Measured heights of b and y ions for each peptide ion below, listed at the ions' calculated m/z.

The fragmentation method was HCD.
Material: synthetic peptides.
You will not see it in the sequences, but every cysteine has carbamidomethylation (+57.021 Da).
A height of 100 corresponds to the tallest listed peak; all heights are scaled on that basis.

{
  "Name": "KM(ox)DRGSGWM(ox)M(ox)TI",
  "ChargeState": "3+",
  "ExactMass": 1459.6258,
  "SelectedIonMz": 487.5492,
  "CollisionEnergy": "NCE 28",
  "peak_mz": [132.1019, 233.1496, 374.6740, 380.1850, 391.1646, 467.7136, 541.2313, 614.7490, 665.2729, 934.4200],
  "RelativeIntensity": [30, 22, 3, 6, 3, 25, 100, 38, 25, 5],
  "assignment": ["y1", "y2", "b7++", "y3", "b3", "b8++", "b9++", "b10++", "b11++", "b8"]
}

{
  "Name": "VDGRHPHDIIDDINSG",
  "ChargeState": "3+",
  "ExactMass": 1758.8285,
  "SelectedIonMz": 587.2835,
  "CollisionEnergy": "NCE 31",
  "peak_mz": [163.0713, 277.1143, 400.2015, 428.2252, 457.7150, 514.2570, 565.2841, 570.7991, 628.3126, 685.8260, 742.3680, 799.3895, 799.3958, 914.4227],
  "RelativeIntensity": [20, 4, 2, 2, 12, 13, 9, 10, 11, 100, 15, 22, 22, 3],
  "assignment": ["y2", "y3", "b7++", "b4", "b8++", "b9++", "b5", "b10++", "b11++", "b12++", "b13++", "b14++", "b7", "b8"]
}

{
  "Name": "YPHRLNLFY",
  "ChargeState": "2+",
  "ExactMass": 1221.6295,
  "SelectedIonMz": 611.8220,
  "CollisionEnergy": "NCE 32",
  "peak_mz": [182.0812, 261.1234, 329.1496, 391.2088, 398.1823, 442.2336, 447.7509, 481.7640, 521.2851, 530.2903, 554.2834, 667.3674, 781.4104, 825.4617, 894.4944, 962.5207, 1041.5629, 1059.5735],
  "RelativeIntensity": [57, 22, 58, 88, 9, 7, 75, 31, 43, 54, 10, 5, 75, 39, 82, 100, 26, 50],
  "assignment": ["y1", "b2", "y2", "b6++", "b3", "y3", "b7++", "y7++", "b8++", "y8++", "b4", "b5", "b6", "y6", "b7", "y7", "b8", "y8"]
}

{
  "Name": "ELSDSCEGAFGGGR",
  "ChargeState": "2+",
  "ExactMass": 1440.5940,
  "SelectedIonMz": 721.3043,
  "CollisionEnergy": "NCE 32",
  "peak_mz": [175.1190, 232.1404, 243.1339, 289.1619, 330.1660, 346.1833, 445.1929, 455.6954, 493.2518, 499.2114, 532.2249, 564.2889, 600.2409, 621.3104, 656.7830, 692.2556, 750.3529, 821.2982, 910.3836, 949.3568, 997.4156, 1112.4425, 1199.4746, 1210.4681, 1312.5586],
  "RelativeIntensity": [6, 5, 21, 12, 3, 55, 3, 3, 54, 2, 2, 19, 1, 100, 1, 1, 60, 1, 47, 1, 55, 30, 73, 1, 1],
  "assignment": ["y1", "y2", "b2", "y3", "b3", "y4", "b4", "y9++", "y5", "y10++", "b5", "y6", "y12++", "y7", "y13++", "b6", "y8", "b7", "y9", "b9", "y10", "y11", "y12", "b12", "y13"]
}